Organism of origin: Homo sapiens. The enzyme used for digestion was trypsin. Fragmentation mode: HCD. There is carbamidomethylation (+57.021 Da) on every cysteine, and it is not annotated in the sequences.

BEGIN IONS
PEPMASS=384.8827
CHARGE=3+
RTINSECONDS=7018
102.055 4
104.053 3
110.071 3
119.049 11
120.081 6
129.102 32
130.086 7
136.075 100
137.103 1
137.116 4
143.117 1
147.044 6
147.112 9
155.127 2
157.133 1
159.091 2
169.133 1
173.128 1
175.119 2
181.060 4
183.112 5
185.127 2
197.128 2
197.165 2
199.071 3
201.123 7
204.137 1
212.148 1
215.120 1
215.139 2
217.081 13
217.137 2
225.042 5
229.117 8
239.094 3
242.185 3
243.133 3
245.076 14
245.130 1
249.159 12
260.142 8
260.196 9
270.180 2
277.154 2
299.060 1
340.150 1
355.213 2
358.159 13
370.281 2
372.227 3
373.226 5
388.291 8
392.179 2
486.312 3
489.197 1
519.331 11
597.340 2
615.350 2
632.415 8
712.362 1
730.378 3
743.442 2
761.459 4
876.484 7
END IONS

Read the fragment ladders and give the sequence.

For precursor m/z 384.8827 and charge 3+: neutral mass 1151.626 Da.

Here is the y series, read from the C-terminus and starting from water plus a proton (19.018):
y1 147.112: +128.094 = K
y2 260.196: +113.084 = L/I
y3 388.291: +128.095 = K
y4 519.331: +131.040 = M
y5 632.415: +113.084 = L/I
y6 761.459: +129.044 = E
y7 876.484: +115.025 = D
From the end of the y ladder to the whole peptide (MH+): 276.15 = maybe L/I + Y; order not shown

From the N-terminus, the b series, with one proton (1.007) as its origin:
b2 277.154: +276.147 = maybe L/I + Y; order not shown
b3 392.179: +115.025 = D

The steps fix [276.147]DELMKLK, where a mass stands for residues that they leave open. Read L as L or I.

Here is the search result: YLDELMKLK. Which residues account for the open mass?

The gap of 276.147 is YL, calculated 276.147.
Whole peptide: calculated 1151.626 Da, measured 1151.626.

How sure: 0.99
Annotation:
  102.06 E immonium
  104.05 M immonium
  129.10 y1-H2O
  130.09 y1-NH3
  136.08 Y immonium
  147.11 y1
  201.12 internal-LD-CO
  215.14 internal-EL-CO
  217.08 internal-DE-CO
  217.14 internal-LM-CO
  229.12 internal-LD
  242.19 y2-H2O
  243.13 internal-EL
  245.08 internal-DE
  245.13 internal-LM
  249.16 a2
  260.14 internal-MK
  260.20 y2
  277.15 b2
  340.15 internal-LDE-H2O
  358.16 internal-LDE
  370.28 y3-H2O
  372.23 y6-H2O 2+
  373.23 internal-LMK
  388.29 y3
  392.18 b3
  486.31 internal-LMKL
  489.20 internal-DELM
  519.33 y4
  632.42 y5
  743.44 y6-H2O
  761.46 y6
  876.48 y7